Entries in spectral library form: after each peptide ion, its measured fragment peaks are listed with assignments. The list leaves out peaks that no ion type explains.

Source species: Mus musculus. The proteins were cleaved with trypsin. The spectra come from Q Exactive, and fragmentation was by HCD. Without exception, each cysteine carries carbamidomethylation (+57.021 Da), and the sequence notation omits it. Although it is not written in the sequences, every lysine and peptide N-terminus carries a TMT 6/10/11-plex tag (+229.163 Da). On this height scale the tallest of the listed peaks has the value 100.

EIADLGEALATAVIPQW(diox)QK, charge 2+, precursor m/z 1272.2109
226.119 7 internal PQ
230.170 66 tag ion
331.218 25 a1
359.213 64 b1
376.276 19 y1
444.188 4 internal PQW(diox)
444.302 13 a2
472.297 33 b2
487.307 4 y2-NH3
504.335 9 y2
515.339 3 a3
543.334 19 b3
572.247 3 internal PQW(diox)Q
658.361 100 b4
705.377 20 y3-NH3
722.403 13 y3
771.445 18 b5
828.467 16 b6
850.464 4 y4
929.512 8 a7
947.515 92 y5
957.509 27 b7
1028.547 24 b8
1060.600 11 y6
1141.632 10 b9
1212.671 7 b10
1295.707 3 b11-H2O
1366.745 3 b12-H2O
1367.747 4 b12-H2O M+1
1402.789 3 y10
Est. probability: 90%